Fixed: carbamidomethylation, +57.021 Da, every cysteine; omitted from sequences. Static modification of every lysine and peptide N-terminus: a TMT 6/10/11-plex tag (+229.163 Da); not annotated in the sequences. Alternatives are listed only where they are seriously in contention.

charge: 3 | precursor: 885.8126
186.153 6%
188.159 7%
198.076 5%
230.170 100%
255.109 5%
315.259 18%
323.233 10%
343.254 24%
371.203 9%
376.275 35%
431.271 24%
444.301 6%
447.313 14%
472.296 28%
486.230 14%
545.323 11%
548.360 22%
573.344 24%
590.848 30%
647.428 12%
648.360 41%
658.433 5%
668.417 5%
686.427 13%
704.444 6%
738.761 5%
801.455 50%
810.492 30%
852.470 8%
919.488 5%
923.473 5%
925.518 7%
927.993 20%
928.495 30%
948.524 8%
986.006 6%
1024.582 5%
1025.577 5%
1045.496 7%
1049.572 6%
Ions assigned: 376.275: y1 | 447.313: y2 | 548.360: y3 | 647.428: y4 | 810.492: y5 | 925.518: y6 | 1024.582: y7 | 590.848: y8++ | 648.360: y9++ | 927.993: y14++ | 343.254: b1 | 472.296: b2 | 573.344: b3 | 686.427: b4 | 801.455: b5 | 948.524: b6 | 1049.572: b7 | 923.473: b14++ | 919.488: y14-NH3++ | 668.417: b4-H2O | 315.259: a1 | 444.301: a2 | 658.433: a4 | 371.203: int DRV | 486.230: int VDDR | 230.170: cleaved tag | 928.495: y14++ isotope | 1025.577: y7 isotope
Call: IETLN(deam)FTPVDDRVDYVTAK
ID confidence: 0.99
Share of listed intensity explained: 85%; Backbone bonds with an ion: 16 of 18; Protein: Nebulin (Neb, A0A571BF58); Protein positions: 4875-4893; Precursor neutral mass: 2654.416 Da

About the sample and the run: Species: Mus musculus. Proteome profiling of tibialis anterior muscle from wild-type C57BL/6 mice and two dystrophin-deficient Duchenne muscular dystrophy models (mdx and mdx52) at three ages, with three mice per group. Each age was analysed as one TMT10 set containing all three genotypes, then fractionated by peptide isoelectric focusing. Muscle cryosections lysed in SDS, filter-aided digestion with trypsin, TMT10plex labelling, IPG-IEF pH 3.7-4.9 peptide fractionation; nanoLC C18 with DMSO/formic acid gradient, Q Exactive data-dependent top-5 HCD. Conditions of this sample: strain: C57BL/6 background; material: tibialis anterior muscle; health: mixed: healthy and Duchenne muscular dystrophy models; time: 16 weeks of age; multiplexed genotypes: wild type, mdx, mdx52 (3 mice each); fraction: IEF fraction 09. The protein sample was treated with trypsin for digestion. Fragmentation was carried out by HCD, with Q Exactive as the instrument.